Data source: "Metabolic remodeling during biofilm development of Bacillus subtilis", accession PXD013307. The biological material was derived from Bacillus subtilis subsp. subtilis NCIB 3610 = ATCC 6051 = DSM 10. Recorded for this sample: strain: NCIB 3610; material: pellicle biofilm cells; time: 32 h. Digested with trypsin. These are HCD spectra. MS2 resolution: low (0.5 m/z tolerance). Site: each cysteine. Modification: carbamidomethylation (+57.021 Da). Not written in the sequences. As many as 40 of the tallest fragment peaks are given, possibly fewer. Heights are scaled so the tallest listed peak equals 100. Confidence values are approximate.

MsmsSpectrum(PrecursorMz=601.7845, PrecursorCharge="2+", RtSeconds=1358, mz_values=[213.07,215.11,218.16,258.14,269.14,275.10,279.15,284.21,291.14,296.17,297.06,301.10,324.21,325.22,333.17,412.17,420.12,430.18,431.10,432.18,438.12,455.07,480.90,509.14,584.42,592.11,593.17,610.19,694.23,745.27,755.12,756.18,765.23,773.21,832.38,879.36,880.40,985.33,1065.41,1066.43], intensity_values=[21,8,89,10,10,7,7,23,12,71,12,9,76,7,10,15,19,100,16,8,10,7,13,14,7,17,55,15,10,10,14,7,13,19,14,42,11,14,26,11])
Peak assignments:
ion	m/z
y(4)	430.18
y(2)	218.16
b(2)	324.21
a(2)	296.17
y(5)	593.17
y(8)	879.36
y(9)	1065.41
b(6)	773.21
b(3)-H2O	420.12
b(5)-H2O	592.11
y(4) iso1	431.10
y(4)-H2O	412.17
b(5)	610.19
b(8)	985.33
b(4)	509.14
y(7)	765.23
y(8) iso1	880.40
y(9) iso1	1066.43
b(3)	438.12
a(6)	745.27
y(3)	333.17
y(6)	694.23
Proposed peptide: HWNATYPDAK
Confidence: 0.99
Modified residues: none
Monoisotopic mass: 1201.5516 Da
Error: +2.3 ppm
Matched intensity: 77%
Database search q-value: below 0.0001
From protein: Uncharacterized protein YusU (yusU, O32187)
Taxon: Bacillus subtilis
Observed mass: 1201.554 Da